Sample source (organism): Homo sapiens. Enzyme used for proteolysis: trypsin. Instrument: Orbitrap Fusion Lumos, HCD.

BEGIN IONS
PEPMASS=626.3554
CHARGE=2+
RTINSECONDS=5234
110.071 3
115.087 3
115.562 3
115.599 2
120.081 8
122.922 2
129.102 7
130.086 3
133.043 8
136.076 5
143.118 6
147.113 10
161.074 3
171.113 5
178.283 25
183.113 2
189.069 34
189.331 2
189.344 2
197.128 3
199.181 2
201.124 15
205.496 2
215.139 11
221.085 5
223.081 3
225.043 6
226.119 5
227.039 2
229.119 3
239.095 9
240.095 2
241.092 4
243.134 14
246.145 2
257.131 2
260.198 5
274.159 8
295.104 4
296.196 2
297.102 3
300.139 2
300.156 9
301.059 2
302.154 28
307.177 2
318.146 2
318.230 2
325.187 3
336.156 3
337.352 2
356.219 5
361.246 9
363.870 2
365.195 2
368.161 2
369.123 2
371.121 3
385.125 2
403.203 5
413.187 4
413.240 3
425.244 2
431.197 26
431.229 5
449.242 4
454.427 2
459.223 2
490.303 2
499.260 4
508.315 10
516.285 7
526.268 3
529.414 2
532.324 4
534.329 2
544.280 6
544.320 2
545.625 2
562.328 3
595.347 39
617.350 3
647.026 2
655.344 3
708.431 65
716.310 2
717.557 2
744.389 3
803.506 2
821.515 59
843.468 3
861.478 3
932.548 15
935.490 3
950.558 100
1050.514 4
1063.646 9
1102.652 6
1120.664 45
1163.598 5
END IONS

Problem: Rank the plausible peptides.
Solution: MGIEILSFTIK, confident, 99%

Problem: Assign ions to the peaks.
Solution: 120.081: imm F; 129.102: y1-18; 130.086: y1-17; 143.118: int GI-28; 147.113: y1; 161.074: a2; 171.113: int GI; 183.113: int LS-18; 189.069: b2; 197.128: int TI-18; 201.124: int LS; 215.139: int TI; 243.134: int IE; 260.198: y2; 274.159: a3; 300.156: int GIE; 302.154: b3; 318.146: int SFT-18; 336.156: int SFT; 356.219: int IEI; 361.246: y3; 403.203: a4; 413.187: b4-18; 413.240: int GIEI; 431.197: b4; 449.242: int LSFT; 490.303: y4-18; 508.315: y4; 516.285: a5; 526.268: b5-18; 532.324: y9^2+; 544.280: b5; 595.347: y5; 617.350: precursor-18^2+; 708.431: y6; 803.506: y7-18; 821.515: y7; 932.548: y8-18; 950.558: y8; 1063.646: y9; 1102.652: y10-18; 1120.664: y10

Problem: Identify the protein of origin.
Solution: Flotillin-2 (FLOT2, Q14254), residues 145 to 155.

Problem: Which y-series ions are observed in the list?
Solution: y1, y2, y3, y4, y5, y6, y7, y8, y9 and y10.

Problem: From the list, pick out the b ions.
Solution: b2, b3, b4 and b5.

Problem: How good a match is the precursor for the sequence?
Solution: The error is +1.4 ppm relative to the theoretical m/z of 626.3545.